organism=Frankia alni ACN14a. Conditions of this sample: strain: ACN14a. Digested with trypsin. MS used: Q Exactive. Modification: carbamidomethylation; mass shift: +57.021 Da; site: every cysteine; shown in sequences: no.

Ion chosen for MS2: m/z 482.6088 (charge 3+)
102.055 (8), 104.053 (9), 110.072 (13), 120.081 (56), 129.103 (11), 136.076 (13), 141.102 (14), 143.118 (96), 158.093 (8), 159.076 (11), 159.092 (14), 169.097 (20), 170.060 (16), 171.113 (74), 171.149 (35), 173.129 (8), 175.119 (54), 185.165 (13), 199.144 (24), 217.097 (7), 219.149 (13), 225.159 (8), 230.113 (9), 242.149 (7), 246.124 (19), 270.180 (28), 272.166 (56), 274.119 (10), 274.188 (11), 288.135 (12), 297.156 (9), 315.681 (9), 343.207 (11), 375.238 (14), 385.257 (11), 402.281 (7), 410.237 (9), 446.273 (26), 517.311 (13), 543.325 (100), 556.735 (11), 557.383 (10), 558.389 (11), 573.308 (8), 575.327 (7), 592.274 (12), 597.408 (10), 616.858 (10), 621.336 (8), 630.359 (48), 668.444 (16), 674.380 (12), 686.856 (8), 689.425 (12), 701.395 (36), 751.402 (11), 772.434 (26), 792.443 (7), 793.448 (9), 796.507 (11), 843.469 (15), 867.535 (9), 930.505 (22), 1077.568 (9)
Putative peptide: AVVVFSAAASPATVR, very high, 99%
Modifications: none
Chemical formula: C65H108N18O19
Intensity explained: 66%
Bonds covered: 13 of 14
From protein: Two component response regulator (FRAAL4532, Q0RH59)
Taxon: Frankia alni
Measured neutral mass: 1444.805 Da
Fragment matches: {"immonium F": 120.081, "int PA-CO": 141.102, "a2": 143.118, "y1-NH3": 158.093, "int SA": 159.076, "int PA": 169.097, "b2": 171.113, "int VV-CO": 171.149, "y1": 175.119, "int VV": 199.144, "int SAA": 230.113, "b3": 270.180, "y5^2": 272.166, "y2": 274.188, "y6^2": 315.681, "y3": 375.238, "y4": 446.273, "y5": 543.325, "y6": 630.359, "b7": 674.380, "y7": 701.395, "y8": 772.434, "y9": 843.469, "y10": 930.505, "y11": 1077.568}